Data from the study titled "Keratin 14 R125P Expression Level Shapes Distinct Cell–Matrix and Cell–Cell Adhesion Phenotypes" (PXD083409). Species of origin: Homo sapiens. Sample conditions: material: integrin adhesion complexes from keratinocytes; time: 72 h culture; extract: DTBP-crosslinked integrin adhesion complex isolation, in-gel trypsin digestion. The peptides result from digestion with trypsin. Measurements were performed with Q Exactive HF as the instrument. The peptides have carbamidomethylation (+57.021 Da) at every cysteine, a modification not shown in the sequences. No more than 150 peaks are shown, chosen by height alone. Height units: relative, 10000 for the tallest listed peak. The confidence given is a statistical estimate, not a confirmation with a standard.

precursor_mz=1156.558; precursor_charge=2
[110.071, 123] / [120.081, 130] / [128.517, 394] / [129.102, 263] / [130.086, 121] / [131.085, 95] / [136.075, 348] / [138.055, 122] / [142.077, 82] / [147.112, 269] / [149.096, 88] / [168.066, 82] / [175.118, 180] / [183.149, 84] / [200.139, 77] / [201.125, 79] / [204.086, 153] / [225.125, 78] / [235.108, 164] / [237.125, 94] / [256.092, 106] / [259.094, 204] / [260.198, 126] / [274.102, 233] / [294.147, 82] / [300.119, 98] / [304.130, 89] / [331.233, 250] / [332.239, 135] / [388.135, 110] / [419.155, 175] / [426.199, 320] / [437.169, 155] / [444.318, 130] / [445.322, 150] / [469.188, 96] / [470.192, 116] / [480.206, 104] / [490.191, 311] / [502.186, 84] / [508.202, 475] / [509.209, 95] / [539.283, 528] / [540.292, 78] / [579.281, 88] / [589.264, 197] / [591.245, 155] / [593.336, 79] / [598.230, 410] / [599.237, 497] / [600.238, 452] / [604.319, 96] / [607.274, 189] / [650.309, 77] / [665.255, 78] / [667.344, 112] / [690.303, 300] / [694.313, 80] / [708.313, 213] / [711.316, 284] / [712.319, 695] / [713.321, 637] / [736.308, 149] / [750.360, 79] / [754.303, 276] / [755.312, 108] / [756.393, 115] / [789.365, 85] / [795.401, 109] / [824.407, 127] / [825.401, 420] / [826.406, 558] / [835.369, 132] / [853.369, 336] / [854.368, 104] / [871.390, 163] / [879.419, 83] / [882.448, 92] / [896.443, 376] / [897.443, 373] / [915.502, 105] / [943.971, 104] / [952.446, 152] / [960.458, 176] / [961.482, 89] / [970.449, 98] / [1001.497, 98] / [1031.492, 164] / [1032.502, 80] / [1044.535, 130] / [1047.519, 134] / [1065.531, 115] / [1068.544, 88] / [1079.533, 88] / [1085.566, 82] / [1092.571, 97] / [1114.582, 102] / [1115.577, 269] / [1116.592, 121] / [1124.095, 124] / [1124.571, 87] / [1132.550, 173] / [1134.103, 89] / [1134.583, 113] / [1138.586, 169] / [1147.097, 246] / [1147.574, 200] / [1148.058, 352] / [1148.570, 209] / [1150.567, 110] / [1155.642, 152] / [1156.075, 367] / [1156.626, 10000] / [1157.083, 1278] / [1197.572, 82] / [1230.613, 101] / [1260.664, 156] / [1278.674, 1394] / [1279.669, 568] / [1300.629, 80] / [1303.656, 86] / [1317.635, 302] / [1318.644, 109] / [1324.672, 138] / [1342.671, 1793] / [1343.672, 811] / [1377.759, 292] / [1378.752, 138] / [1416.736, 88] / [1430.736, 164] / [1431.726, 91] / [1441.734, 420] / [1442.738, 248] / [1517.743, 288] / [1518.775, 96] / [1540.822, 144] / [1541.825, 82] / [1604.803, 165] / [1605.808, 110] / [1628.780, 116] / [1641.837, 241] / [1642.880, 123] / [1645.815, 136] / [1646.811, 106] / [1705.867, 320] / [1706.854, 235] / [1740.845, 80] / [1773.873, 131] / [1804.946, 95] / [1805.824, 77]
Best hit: DGTYAVTYVPLTAGM(ox)YTLTMK
P(correct): 85%
Calculated mass: 2311.1116 Da; Bonds covered: 13 of 20; From protein: Filamin-B (FLNB, O75369); Protein positions: 1187-1207; Residues the ladder does not order: D1-T3, P10-L11, G14-M15, T17-M20
Fragment matches: 129.102 y1-18, 130.086 y1-17, 136.075 Imm-Y, 147.112 y1, 256.092 b3-18, 274.102 b3, 419.155 b4-18, 437.169 b4, 480.206 a5, 490.191 b5-18, 508.202 b5, 509.209 b5+i, 589.264 b6-18, 593.336 y5, 607.274 b6, 690.303 b7-18, 708.313 b7, 756.393 y6, 853.369 b8-18, 854.368 b8-18+i, 871.390 b8, 952.446 b9-18, 960.458 y8, 970.449 b9, 1031.492 y9, 1032.502 y9+i, 1068.544 y10-64, 1132.550 y10, 1147.574 prec-18(2+), 1148.058 prec-17(2+), 1278.674 y12-64, 1279.669 y12-64+i, 1324.672 y12-18, 1342.671 y12, 1343.672 y12+i, 1441.734 y13, 1442.738 y13+i, 1604.803 y14, 1605.808 y14+i, 1705.867 y15, 1804.946 y16